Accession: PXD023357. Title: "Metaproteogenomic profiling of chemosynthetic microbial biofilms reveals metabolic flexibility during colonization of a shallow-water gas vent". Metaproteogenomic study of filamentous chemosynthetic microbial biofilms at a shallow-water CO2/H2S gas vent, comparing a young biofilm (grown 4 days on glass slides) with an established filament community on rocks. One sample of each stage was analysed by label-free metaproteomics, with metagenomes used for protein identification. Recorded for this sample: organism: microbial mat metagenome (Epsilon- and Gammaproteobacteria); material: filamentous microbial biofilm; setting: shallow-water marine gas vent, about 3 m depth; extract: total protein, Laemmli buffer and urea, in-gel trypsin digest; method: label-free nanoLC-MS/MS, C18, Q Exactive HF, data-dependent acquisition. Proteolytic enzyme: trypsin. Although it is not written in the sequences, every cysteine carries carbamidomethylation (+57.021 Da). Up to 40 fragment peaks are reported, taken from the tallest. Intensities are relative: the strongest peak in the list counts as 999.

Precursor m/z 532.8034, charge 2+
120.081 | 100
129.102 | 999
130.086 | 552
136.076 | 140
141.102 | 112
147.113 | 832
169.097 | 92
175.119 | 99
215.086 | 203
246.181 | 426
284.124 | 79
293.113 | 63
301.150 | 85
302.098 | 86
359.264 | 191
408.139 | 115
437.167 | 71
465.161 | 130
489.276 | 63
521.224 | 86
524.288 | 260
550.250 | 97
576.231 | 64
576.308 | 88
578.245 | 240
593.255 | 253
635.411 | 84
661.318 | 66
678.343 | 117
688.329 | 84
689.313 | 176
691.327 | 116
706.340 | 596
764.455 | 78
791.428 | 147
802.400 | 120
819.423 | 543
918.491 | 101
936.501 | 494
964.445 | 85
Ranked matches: {"KGDEYLLVK": 0.99}
Modifications: none
Error: +0.8 ppm
Intensity explained: 84%
Bond coverage: 7 of 8
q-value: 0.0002
Order taken from the database: G2-D3
Ion assignments:
y1-H2O 129.10
y1-NH3 130.09
Imm-Y 136.08
y1 147.11
b2-NH3 169.10
y2 246.18
b3-NH3 284.12
internal EY 293.11
b3 301.15
internal GDE 302.10
y3 359.26
internal DEY 408.14
internal GDEY 465.16
internal DEYL 521.22
p-NH3++ 524.29
b5-NH3 576.23
b5 593.26
y5 635.41
a6 678.34
b6-H2O 688.33
b6-NH3 689.31
b6 706.34
y6 764.46
a7 791.43
b7-NH3 802.40
b7 819.42
b8 918.49
y8 936.50